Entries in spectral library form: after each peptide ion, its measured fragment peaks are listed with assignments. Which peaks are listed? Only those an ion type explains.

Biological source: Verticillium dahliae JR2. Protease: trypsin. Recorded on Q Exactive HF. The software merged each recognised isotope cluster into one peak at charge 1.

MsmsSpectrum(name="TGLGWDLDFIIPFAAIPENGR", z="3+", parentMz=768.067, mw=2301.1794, ms2={159.092: (2, "immonium W"), 175.119: (3, "y1+"), 211.144: (3, "int(IP)"), 217.134: (28, "int(PF-CO)"), 227.103: (1, "int(PE)"), 245.128: (27, "int(PF)"), 286.643: (4, "y5++"), 316.166: (40, "int(PFA)"), 329.154: (2, "y3-NH3+"), 346.184: (11, "y3+"), 359.135: (1, "int(GWD)"), 376.187: (2, "int(LDF)"), 387.202: (23, "int(PFAA)"), 475.227: (3, "y4+"), 500.289: (6, "int(PFAAI)"), 555.251: (7, "y5-NH3+"), 572.279: (100, "y5+"), 612.279: (4, "b6-H2O+"), 630.287: (3, "b6+"), 685.363: (15, "y6+"), 743.369: (3, "b7+"), 756.399: (25, "y7+"), 827.436: (23, "y8+"), 840.389: (2, "b8-H2O+"), 858.401: (6, "b8+"), 987.453: (7, "b9-H2O+"), 1005.469: (13, "b9+"), 1071.556: (50, "y10+"), 1100.537: (7, "b10-H2O+"), 1118.550: (15, "b10+"), 1231.634: (9, "b11+")})
Estimated confidence: 99%

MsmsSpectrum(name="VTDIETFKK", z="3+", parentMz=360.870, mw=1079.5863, ms2={84.045: (8, "immonium E-H2O"), 84.081: (39, "immonium K-NH3"), 86.097: (100, "immonium L/I"), 102.055: (10, "immonium E"), 120.081: (31, "immonium F"), 129.102: (93, "y1-H2O+"), 130.086: (22, "y1-NH3+"), 147.113: (29, "y1+"), 173.128: (24, "a2+"), 183.112: (7, "b2-H2O+"), 189.086: (28, "int(TD-CO)"), 201.124: (91, "b2+"), 217.082: (37, "int(TD)"), 229.117: (7, "int(DI)"), 275.207: (21, "y2+"), 276.169: (17, "int(FK)"), 422.273: (7, "y3+"), 523.323: (21, "y4+"), 634.347: (9, "y5-H2O+"), 652.363: (24, "y5+"), 765.451: (9, "y6+")})
Estimated confidence: 99%